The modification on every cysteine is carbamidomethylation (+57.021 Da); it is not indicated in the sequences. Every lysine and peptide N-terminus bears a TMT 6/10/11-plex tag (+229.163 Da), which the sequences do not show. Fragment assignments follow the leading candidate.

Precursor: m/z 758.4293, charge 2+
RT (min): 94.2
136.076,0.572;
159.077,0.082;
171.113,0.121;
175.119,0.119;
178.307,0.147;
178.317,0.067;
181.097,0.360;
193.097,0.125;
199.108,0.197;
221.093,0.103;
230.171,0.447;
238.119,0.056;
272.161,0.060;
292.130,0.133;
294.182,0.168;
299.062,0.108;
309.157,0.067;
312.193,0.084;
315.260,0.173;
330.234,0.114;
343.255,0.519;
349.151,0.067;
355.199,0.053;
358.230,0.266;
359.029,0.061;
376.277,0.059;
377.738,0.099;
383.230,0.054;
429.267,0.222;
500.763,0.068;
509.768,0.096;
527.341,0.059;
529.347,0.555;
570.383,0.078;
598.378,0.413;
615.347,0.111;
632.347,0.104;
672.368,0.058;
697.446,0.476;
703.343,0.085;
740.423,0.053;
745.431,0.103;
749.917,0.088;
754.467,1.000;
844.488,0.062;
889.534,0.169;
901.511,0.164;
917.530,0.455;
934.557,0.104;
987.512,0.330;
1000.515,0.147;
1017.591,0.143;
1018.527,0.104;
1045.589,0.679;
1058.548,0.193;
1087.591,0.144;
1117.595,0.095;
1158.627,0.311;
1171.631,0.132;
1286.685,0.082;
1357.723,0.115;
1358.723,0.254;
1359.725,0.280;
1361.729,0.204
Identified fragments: 175.119 = y1 +R; 529.347 = y5; 844.488 = y8 +SLD; 901.511 = y9 +G; 1087.591 = y10 +W; 1158.627 = y11 +A; 358.230 = b1 +Q; 429.267 = b2 +A; 615.347 = b3 +W; 672.368 = b4 +G; 987.512 = b7 +SLD; 1058.548 = b8 +A; 1171.631 = b9 +L; 330.234 = a1; 749.917 = p-NH3^2+; 230.171 = intact tag
Shortlist:
- QAWGSLDALIGR | 99%
Precursor error: +2.1 ppm | Backbone bonds with an ion: 8 of 11 | Observed mass: 1514.844 Da | Stretches of unproven order: S5-D7, I10-G11

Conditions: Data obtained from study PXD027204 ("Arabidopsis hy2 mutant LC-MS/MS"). The sample was prepared from Arabidopsis thaliana. Sample conditions: strain: Col-4; material: seedlings; genotype: wild type; medium: half-strength Murashige and Skoog, 1% sucrose, agar; fraction: 5. Digestion: trypsin. Fragmentation by HCD; spectra measured on Orbitrap Fusion Lumos.